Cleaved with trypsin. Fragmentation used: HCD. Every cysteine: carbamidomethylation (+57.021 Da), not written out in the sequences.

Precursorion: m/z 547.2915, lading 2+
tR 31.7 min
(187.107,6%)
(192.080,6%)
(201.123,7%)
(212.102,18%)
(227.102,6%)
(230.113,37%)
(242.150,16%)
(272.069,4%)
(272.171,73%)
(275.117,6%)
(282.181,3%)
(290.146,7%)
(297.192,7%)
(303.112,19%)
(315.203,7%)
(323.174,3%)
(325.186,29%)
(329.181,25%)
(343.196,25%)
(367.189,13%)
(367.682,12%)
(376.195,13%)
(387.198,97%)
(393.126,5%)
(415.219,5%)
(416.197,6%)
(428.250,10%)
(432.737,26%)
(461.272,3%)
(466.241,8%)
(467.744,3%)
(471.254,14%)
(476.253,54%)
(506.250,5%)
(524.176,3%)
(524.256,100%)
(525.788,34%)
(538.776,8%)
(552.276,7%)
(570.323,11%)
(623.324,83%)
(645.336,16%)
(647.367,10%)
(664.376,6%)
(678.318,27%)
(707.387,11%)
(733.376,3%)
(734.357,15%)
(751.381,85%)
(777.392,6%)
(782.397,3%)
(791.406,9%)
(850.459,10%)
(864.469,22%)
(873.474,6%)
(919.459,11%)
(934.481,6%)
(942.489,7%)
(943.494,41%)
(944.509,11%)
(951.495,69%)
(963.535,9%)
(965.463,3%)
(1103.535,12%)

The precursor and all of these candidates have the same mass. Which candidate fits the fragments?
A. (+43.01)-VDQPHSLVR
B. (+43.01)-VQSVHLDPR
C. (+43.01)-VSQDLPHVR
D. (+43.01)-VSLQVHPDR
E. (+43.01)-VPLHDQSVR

Candidate D.

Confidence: 0.99
Annotation:
ion	m/z
internal SL	201.123
b2-H2O+	212.102
b2+	230.113
internal LQ	242.150
y2+	290.146
a3+	315.203
b3-H2O+	325.186
internal SLQ	329.181
b3+	343.196
y6-H2O++	367.189
y6-NH3++	367.682
y6++	376.195
y3+	387.198
internal SLQV	428.250
y7++	432.737
y8-NH3++	467.744
b4+	471.254
y8++	476.253
y4-H2O+	506.250
y4+	524.256
precursor-NH3++	538.776
b5+	570.323
y5+	623.324
b6+	707.387
y6-H2O+	733.376
y6-NH3+	734.357
y6+	751.381
y7+	864.469
b8+	919.459
y8-NH3+	934.481
y8+	951.495